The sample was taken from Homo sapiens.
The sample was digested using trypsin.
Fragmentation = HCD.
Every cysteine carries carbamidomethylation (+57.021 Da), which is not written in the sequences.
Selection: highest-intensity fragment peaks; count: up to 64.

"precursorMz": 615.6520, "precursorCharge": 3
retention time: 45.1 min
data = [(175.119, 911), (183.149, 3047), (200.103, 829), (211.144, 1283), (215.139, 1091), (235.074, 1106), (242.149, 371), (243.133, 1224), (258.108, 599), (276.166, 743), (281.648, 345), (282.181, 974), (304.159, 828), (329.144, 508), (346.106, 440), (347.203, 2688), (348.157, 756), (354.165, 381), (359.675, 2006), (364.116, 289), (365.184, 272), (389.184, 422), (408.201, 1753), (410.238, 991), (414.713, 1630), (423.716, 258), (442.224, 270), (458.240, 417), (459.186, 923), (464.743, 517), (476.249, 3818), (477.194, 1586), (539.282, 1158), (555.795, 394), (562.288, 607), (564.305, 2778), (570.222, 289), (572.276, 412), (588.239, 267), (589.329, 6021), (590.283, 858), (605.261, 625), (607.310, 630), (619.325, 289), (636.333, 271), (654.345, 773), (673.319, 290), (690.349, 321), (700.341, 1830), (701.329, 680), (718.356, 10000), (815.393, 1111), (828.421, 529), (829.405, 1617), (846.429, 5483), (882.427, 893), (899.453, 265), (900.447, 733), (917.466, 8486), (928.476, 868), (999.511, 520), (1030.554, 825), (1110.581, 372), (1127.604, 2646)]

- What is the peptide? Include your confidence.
    LESM[+15.9949]LQPLAQELEATR 99%

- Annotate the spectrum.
  175.119 y1 | 276.166 y2 | 347.203 y3 | 476.249 y4 | 589.329 y5 | 846.429 y7 | 423.716 y7(2+) | 917.466 y8 | 1030.554 y9 | 1127.604 y10 | 564.305 y10(2+) | 243.133 b2 | 477.194 b4 | 590.283 b5 | 815.393 b7 | 928.476 b8 | 999.511 b9 | 828.421 y7-H2O | 829.405 y7-NH3 | 414.713 y7-H2O(2+) | 899.453 y8-H2O | 900.447 y8-NH3 | 1110.581 y10-NH3 | 555.795 y10-NH3(2+) | 619.325 y11-H2O(2+) | 459.186 b4-H2O | 572.276 b5-H2O | 654.345 b6-CH4SO | 215.139 a2 | 562.288 a5 | 183.149 int PL-CO | 200.103 int AQ | 211.144 int PL | 235.074 int SM[+15.9949] | 242.149 int LQ | 258.108 int QE | 282.181 int PLA | 329.144 int AQE | 346.106 int ESM[+15.9949]-H2O | 348.157 int SM[+15.9949]L | 364.116 int ESM[+15.9949] | 389.184 int M[+15.9949]LQ | 410.238 int QPLA | 539.282 int PLAQE

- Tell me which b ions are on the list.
  b2, b4, b5, b7, b8 and b9.

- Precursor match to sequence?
  m/z (calc) = 615.6523; error = -0.4 ppm.